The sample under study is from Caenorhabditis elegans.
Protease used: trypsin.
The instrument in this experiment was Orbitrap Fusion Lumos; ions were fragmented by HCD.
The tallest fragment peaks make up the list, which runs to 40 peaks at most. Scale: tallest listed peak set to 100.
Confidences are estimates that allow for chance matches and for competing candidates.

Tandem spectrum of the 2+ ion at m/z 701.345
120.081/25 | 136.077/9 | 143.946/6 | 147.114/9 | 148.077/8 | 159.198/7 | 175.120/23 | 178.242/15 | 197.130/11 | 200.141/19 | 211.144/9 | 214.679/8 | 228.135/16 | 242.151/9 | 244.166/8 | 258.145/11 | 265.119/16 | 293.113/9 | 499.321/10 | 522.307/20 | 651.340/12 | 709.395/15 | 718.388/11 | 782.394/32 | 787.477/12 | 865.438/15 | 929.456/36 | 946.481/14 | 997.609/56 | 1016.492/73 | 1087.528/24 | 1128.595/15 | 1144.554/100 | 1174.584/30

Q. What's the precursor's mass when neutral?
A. Result 1400.675 Da; calc: (m/z − 1.00728) × 2.

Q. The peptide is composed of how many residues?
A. The peptide is 13 residues long.

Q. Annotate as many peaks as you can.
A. 175.120 y1 +R, 522.307 y4 +SFL, 651.340 y5 +E, 782.394 y6 +M, 929.456 y7 +F, 1016.492 y8 +S, 1087.528 y9 +A, 1144.554 y10 +G, 258.145 b3 +SGI, 228.135 internal GIG, 242.151 internal IGA, 120.081 imm F

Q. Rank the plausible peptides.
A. {"SGIGASFMESFLR": "near certain"}

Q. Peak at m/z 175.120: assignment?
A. The peak at m/z 175.120 is the ion y1, which here means the last residue (R), charge 1+.

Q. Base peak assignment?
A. The peak at m/z 1144.554 is y10: the last 10 residues (GASFMESFLR), charge 1+.